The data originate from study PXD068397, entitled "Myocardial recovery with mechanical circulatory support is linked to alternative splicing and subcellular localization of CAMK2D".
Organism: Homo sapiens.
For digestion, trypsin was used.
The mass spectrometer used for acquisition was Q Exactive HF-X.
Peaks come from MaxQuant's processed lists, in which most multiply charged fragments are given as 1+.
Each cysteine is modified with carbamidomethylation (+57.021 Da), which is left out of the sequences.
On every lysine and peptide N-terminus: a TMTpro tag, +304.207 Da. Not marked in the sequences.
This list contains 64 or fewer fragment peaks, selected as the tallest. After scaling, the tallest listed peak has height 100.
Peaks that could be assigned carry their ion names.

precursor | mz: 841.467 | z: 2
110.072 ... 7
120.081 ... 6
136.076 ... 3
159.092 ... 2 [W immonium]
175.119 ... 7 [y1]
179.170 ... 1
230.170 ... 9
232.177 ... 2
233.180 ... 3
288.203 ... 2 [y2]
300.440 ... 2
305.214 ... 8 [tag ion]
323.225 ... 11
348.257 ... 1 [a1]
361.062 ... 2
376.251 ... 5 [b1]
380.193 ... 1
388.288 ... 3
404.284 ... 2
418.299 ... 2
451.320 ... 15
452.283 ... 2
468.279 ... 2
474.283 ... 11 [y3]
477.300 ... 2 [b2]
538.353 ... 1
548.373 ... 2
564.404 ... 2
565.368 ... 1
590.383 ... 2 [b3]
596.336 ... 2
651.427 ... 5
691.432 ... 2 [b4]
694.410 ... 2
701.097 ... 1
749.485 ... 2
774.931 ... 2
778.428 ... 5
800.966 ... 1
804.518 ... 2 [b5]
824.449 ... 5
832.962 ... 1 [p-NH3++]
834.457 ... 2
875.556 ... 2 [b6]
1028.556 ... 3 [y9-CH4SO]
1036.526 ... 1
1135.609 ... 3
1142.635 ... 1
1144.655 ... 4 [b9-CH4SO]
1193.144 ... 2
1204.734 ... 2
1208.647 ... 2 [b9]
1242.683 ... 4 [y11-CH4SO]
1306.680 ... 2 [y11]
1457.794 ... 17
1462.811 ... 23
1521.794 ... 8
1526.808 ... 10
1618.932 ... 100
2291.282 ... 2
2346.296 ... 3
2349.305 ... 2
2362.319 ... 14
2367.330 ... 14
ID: ATLTLAM[Oxidation]ADWLR (90%)
Modifications: oxidation on M7 | Organism: Homo sapiens | Neutral mass: 1680.919 Da